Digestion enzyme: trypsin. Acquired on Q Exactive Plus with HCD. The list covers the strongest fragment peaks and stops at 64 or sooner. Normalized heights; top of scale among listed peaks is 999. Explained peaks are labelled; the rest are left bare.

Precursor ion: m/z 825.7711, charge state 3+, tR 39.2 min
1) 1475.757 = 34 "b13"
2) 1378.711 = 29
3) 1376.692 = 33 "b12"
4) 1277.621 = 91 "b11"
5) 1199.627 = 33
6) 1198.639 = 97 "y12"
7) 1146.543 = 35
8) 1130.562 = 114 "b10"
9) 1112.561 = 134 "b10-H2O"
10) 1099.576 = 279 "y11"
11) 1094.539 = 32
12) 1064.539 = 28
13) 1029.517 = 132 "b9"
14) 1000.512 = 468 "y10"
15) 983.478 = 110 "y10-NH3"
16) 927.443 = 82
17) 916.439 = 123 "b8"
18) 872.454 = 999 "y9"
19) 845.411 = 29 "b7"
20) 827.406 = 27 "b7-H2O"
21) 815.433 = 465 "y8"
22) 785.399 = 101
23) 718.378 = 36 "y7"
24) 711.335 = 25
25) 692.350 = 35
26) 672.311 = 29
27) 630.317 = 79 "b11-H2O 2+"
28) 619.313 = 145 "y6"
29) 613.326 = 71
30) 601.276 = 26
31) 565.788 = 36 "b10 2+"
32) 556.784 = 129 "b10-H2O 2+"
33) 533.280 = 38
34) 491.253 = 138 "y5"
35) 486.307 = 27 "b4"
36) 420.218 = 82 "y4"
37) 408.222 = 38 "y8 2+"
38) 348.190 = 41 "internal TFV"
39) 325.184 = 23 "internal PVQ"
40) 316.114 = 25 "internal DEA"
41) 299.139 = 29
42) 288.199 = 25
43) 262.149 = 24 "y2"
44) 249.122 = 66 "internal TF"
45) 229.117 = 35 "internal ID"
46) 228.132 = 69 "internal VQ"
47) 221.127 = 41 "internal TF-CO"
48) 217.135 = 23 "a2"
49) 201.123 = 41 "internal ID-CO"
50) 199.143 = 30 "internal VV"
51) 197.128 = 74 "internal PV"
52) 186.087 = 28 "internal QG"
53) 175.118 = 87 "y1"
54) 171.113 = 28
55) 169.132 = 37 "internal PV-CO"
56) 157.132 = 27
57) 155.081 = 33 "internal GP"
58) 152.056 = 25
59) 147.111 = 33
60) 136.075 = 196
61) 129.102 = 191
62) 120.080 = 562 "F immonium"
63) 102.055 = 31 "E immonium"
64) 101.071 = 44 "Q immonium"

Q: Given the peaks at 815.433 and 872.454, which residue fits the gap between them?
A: Here the gap is 57.021, a match for glycine (G) with its residue mass of 57.021.

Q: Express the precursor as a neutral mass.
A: The calculation (m/z − 1.00728) × 3 returns 2474.291 Da.

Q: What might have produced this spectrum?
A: MIKIDDEAITFVVQGPVQASASR [confident, 99%]

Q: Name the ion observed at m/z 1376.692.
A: The ion b12 gives the peak at m/z 1376.692; it corresponds to the first 12 residues (MIKIDDEAITFV), charge 1+.

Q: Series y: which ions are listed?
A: y1, y2, y4, y5, y6, y7, y8, y9, y10, y11 and y12.

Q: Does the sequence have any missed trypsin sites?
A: 1 (after K3).